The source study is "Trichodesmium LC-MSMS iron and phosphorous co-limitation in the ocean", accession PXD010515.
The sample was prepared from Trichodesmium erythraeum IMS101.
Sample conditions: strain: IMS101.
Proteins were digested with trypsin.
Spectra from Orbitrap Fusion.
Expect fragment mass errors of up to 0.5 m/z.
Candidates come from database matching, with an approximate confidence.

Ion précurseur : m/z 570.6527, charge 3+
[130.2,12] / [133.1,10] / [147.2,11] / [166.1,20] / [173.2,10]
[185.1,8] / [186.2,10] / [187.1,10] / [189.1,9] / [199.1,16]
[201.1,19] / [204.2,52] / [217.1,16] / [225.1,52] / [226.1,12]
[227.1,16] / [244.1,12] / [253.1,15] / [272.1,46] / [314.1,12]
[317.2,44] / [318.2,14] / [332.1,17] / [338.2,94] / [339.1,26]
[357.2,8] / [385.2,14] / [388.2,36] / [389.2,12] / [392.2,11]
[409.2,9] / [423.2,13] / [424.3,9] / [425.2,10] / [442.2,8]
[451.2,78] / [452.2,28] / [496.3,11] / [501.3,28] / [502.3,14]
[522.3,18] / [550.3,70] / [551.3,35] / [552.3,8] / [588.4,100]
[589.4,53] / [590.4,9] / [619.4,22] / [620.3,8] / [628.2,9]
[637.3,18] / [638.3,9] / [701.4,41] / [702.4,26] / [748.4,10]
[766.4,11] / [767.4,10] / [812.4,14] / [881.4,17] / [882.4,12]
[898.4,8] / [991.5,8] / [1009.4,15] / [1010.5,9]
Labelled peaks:
| m/z | ion |
|---|---|
| 147.2 | y1 |
| 204.2 | y2 |
| 225.1 | b2 |
| 317.2 | y3 |
| 338.2 | b3 |
| 388.2 | y4 |
| 389.2 | y4 iso1 |
| 423.2 | a4 |
| 451.2 | b4 |
| 452.2 | b4 iso1 |
| 496.3 | b9-H2O++ |
| 501.3 | y5 |
| 522.3 | a5 |
| 550.3 | b5 |
| 588.4 | y6 |
| 619.4 | b6-H2O |
| 620.3 | b6-H2O iso1 |
| 637.3 | b6 |
| 638.3 | b6 iso1 |
| 701.4 | y7 |
| 748.4 | b7-H2O |
| 766.4 | b7 |
| 812.4 | y15++ or y8-NH3 |
| 881.4 | b8 |
| 882.4 | b8 iso1 |
| 991.5 | b9-H2O |
| 1009.4 | b9 |
| 1010.5 | b9 iso1 |
First choice: SHILVSEDQLSLAIGK
Probability correct: 99%
Modifications: none
Molecular formula: C75H128N20O25
Precursor mass error: +0.2 ppm
Cleavages seen: 14 of 15
Source protein: Transcription termination/antitermination protein NusA (nusA, Q10XM1)
Precursor neutral mass: 1708.936 Da
Residues the ladder does not order: S1-H2